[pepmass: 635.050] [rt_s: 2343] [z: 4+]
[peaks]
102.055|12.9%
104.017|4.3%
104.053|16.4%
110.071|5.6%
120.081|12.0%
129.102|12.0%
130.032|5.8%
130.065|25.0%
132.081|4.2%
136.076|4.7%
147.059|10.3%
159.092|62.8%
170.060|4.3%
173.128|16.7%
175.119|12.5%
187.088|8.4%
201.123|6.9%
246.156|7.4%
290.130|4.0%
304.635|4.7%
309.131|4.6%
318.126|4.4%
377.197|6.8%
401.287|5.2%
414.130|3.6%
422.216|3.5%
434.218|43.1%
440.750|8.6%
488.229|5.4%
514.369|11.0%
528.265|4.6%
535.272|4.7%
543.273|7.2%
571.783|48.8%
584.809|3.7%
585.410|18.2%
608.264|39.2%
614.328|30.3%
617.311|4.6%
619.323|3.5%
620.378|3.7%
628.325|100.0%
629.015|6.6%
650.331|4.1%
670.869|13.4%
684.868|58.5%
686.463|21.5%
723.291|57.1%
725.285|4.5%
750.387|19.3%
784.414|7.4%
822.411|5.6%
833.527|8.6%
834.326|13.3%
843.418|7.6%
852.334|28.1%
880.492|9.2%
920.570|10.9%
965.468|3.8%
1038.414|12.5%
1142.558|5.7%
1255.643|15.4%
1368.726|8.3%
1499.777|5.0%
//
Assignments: imm. E at 102.055 | imm. M at 104.053 | imm. H at 110.071 | imm. F at 120.081 | imm. W at 159.092 | a2 at 173.128 | y1 at 175.119 | b2 at 201.123 | y2 at 246.156 | int(MW-CO) at 290.130 | y5^2 at 304.635 | int(MW) at 318.126 | y3 at 377.197 | y4 at 434.218 | int(SFHR) at 528.265 | b9^2 at 543.273 | b10^2 at 571.783 | y5 at 608.264 | b11-H2O^2 at 619.323 | b11^2 at 628.325 | b12^2 at 684.868 | y6 at 723.291 | b13^2 at 750.387 | y7-H2O at 834.326 | b7 at 843.418 | y7 at 852.334 | b16^2 at 965.468 | y8 at 1038.414 | b10 at 1142.558 | b11 at 1255.643 | b12 at 1368.726 | b13 at 1499.777
Sequences that fit: {"TVDSFHRELGLIMWEDC(+71.04)GMAR": "90%"}
PTMs: propionamide on C17 | Formula: C109H169N31O33S3 | Intensity explained: 70% | Bond coverage: 14 of 20 | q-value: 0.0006 | Organism: Akkermansia muciniphila | Precursor neutral mass: 2536.171 Da

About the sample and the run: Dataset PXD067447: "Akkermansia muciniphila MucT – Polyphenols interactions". The specimen is from Akkermansia muciniphila ATCC BAA-835. Experimental condition: strain: MucT (ATCC BAA-835); material: cells; medium: basal medium; treatment: vehicle control; time: 12 h. enzyme=trypsin. Acquisition details: instrument Orbitrap Exploris 480, fragmentation HCD.